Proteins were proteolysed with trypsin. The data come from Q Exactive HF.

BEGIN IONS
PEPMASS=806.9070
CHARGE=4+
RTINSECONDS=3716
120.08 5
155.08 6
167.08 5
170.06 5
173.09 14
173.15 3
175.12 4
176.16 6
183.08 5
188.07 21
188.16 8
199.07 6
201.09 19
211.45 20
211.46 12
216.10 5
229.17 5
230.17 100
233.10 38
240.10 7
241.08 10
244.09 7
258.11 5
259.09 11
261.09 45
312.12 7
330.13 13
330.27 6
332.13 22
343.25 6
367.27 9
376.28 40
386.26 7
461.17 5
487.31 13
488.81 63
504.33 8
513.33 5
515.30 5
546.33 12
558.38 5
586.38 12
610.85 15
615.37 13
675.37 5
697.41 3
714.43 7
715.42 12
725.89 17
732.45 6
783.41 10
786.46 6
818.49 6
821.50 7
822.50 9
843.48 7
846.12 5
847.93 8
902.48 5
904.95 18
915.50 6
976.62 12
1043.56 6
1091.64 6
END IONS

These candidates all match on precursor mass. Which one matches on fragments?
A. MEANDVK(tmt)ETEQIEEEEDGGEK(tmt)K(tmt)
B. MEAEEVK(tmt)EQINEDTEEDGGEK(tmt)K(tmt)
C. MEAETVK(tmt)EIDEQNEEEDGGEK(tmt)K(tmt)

The answer is MEAEEVK(tmt)EQINEDTEEDGGEK(tmt)K(tmt), option B.

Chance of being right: 99%
What each peak is: 230.17 is intact tag | 488.81 is y5^2+ | 261.09 is b2 | 376.28 is y1 | 233.10 is a2 | 332.13 is b3 | 201.09 is internal EA | 904.95 is y12^2+ | 725.89 is y9^2+ | 610.85 is y7^2+ | 173.09 is internal EA-28 | 330.13 is internal EAE | 615.37 is internal K(tmt)EQ | 487.31 is internal K(tmt)E | 546.33 is y6^2+ | 715.42 is internal EEVK(tmt) | 586.38 is internal EVK(tmt) | 976.62 is y5 | 259.09 is internal EE | 241.08 is internal EE-18 | 783.41 is y10^2+ | 367.27 is y2^2+ | 847.93 is y11^2+ | 714.43 is internal VK(tmt)EQ | 312.12 is internal EAE-18 | 244.09 is internal NE | 240.10 is internal EQ-18 | 1091.64 is y6 | 675.37 is y8^2+ | 461.17 is b4 | 258.11 is internal EQ | 216.10 is internal NE-28 | 183.08 is internal EA-18 | 846.12 is y16^3+